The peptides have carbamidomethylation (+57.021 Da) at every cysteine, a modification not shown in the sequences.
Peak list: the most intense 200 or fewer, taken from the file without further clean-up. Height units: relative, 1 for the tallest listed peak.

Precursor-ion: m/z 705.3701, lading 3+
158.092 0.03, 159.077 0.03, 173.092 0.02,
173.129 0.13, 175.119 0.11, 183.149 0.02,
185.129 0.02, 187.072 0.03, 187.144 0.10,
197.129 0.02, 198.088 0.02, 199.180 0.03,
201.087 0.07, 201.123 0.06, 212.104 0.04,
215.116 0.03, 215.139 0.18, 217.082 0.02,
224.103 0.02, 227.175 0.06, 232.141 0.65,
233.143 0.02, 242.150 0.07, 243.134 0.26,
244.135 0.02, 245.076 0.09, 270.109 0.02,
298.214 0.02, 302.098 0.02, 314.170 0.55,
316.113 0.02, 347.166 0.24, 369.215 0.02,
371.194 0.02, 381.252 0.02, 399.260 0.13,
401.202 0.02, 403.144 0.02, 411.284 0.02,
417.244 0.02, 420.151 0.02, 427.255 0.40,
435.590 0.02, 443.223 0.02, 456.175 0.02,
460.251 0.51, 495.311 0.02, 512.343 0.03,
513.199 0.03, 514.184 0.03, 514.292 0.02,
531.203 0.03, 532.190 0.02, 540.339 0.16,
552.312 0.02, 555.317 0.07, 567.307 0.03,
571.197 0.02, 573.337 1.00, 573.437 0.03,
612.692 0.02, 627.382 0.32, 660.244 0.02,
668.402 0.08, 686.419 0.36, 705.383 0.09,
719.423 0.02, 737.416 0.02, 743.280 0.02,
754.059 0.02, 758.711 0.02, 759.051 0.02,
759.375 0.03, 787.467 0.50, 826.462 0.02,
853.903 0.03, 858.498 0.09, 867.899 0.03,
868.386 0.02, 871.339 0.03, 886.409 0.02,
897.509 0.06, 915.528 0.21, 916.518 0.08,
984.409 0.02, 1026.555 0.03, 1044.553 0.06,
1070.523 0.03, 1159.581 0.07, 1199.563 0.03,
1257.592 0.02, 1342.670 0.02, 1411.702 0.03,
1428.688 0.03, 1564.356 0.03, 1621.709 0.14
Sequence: IEALIQSAEDEGATILLDGR
Reliability: 99%
Also possible: none found
Formula: C90H152N24O34
Monoisotopic mass: 2113.0903 Da
Order taken from the database: I1-E2, S7-A8
Ions assigned:
y1: 175.119
y2: 232.141
y3: 347.166
y4: 460.251
y5: 573.337
y6: 686.419
y7: 787.467
y8: 858.498
y9: 915.528
y10: 1044.553
y11: 1159.581
b2: 243.134
b3: 314.170
b4: 427.255
b5: 540.339
b6: 668.402
b8: 826.462
b10: 1070.523
b11: 1199.563
b14: 1428.688
y1-NH3: 158.092
y2-NH3: 215.116
y4-NH3: 443.223
y5-H2O: 555.317
y9-H2O: 897.509
y10-H2O: 1026.555
y13-NH3: 1342.670
b7-H2O: 737.416
a2: 215.139
a4: 399.260
a5: 512.343
int. SA: 159.077
int. AT: 173.092
int. AL: 185.129
int. EG: 187.072
int. LI-CO: 199.180
int. EA: 201.087
int. ED-CO: 217.082
int. LI: 227.175
int. IQ: 242.150
int. ED: 245.076
int. ALI: 298.214
int. DEG: 302.098
int. AED: 316.113
int. SAED: 403.144
y2 M+1: 233.143
b2 M+1: 244.135

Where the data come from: The sample was obtained from Verticillium dahliae JR2. Digest: trypsin. Instrument for these spectra: Q Exactive HF. The software merged each recognised isotope cluster into one peak at charge 1.